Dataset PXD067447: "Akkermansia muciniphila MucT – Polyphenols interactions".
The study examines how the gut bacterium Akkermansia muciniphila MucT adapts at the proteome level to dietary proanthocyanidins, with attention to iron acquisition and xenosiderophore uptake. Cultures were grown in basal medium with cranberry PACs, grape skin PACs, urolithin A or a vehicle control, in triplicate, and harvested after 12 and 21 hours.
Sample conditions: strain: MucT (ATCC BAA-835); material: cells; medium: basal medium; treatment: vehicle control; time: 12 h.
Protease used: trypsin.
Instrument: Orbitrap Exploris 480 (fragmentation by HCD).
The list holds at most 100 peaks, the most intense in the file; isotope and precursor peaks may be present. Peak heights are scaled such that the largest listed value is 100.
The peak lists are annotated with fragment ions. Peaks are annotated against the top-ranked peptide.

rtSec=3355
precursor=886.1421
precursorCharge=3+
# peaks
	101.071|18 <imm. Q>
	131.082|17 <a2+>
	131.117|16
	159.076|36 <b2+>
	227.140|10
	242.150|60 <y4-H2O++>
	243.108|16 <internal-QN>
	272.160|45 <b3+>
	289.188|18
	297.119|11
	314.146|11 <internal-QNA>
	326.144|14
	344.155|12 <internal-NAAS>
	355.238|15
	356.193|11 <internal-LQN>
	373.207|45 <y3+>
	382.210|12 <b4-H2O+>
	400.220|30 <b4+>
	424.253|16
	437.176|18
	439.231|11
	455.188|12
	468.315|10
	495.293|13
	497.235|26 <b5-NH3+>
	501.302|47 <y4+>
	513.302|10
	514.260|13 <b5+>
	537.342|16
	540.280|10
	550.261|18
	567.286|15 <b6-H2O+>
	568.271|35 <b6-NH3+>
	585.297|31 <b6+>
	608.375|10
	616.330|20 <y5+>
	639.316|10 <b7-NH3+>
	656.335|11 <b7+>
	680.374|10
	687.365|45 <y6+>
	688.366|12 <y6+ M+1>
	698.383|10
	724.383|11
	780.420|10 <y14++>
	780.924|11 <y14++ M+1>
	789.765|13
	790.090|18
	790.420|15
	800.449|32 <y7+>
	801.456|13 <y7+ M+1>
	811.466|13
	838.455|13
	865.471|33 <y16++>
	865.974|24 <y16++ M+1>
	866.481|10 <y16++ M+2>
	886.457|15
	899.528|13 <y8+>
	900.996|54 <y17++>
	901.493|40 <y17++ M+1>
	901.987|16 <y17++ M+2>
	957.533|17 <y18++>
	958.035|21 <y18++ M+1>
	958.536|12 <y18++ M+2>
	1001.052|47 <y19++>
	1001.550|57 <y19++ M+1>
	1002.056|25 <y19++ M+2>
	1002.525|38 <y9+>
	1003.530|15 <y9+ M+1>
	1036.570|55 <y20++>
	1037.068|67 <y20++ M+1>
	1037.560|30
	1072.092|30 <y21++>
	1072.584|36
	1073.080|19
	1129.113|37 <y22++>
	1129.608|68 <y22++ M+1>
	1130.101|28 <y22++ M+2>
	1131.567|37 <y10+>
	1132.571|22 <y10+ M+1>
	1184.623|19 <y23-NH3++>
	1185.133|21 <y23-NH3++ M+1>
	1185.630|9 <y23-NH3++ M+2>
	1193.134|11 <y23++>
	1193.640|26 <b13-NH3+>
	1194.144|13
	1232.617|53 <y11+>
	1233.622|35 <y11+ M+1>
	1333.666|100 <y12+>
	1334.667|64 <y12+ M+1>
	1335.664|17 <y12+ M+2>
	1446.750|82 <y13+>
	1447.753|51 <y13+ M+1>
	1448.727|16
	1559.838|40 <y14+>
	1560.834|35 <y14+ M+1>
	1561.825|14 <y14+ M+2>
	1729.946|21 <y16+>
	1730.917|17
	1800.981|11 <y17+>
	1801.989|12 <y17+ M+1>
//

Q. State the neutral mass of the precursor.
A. 2655.404 Da, calculated as (m/z − 1.00728) × 3.

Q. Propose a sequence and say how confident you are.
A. SALQNAASIAGLLLTTECVIADKPEK [strong]

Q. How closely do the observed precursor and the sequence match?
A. The m/z calculates to 886.1457, so the error is -4.1 ppm.

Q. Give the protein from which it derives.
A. Chaperonin GroEL (groEL, B2UKV8), residues 501 to 526.